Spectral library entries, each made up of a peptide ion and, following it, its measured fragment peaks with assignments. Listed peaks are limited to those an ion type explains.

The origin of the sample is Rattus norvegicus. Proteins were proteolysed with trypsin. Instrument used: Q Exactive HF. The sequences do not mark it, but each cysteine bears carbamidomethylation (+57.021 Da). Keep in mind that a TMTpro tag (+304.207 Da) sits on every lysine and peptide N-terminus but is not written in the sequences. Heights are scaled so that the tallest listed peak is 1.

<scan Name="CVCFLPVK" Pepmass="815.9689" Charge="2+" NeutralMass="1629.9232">
<mz>120.081 305.214 437.250 451.320 465.245 536.319 550.389 564.314 647.441 696.349 724.344 760.525 843.417 871.412 907.593 956.501 984.496 1067.625 1081.547 1166.691 1180.618 1630.932</mz>
<int>0.087 0.126 0.066 0.365 0.247 0.061 0.045 0.146 1.000 0.080 0.314 0.175 0.223 0.598 0.062 0.170 0.725 0.097 0.027 0.045 0.089 0.664</int>
<assignment>"imm F" "intact tag" "a1+" "y1+" "b1+" "a2+" "y2+" "b2+" "y3+" "a3+" "b3+" "y4+" "a4+" "b4+" "y5+" "a5+" "b5+" "y6+" "b6+" "y7+" "b7+" "p+"</assignment>
</scan>
Certainty: confident

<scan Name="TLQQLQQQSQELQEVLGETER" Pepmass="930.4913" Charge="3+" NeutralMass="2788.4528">
<mz>175.119 216.098 240.098 242.150 257.124 258.108 305.214 327.130 345.140 353.182 371.192 405.209 406.262 519.346 534.252 591.273 619.410 647.405 704.357 747.468 775.463 803.426 860.552 888.547 932.468 988.611 1016.606 1043.498 1060.527 1144.664 1173.611 1272.724 1302.656 1359.756 1413.687 1430.712 1517.745 1599.828 1616.856 1627.790 1628.777 1645.802 1755.847 1773.860</mz>
<int>0.216 0.087 0.159 0.117 0.149 0.097 0.062 0.054 0.076 0.065 0.061 0.230 0.178 0.298 0.071 0.588 0.051 0.735 0.480 0.085 1.000 0.331 0.086 0.764 0.384 0.057 0.621 0.105 0.428 0.335 0.401 0.271 0.320 0.149 0.079 0.161 0.364 0.058 0.205 0.052 0.059 0.117 0.058 0.077</int>
<assignment>"y1+" "internal QS" "internal QE-H2O" "internal LQ" "internal QQ" "internal QE" "intact tag" "internal SQE-H2O" "internal SQE" "internal QEL-H2O" "internal QEL" "y3+" "b1+" "b2+" "y4+" "y5+" "a3+" "b3+" "y6+" "a4+" "b4+" "y7+" "a5+" "b5+" "y8+" "a6+" "b6+" "y9-NH3+" "y9+" "b7+" "y10+" "b8+" "y11+" "b9+" "y12-NH3+" "y12+" "y13+" "b11-NH3+" "b11+" "y14-H2O+" "y14-NH3+" "y14+" "y15-H2O+" "y15+"</assignment>
</scan>
Certainty: confident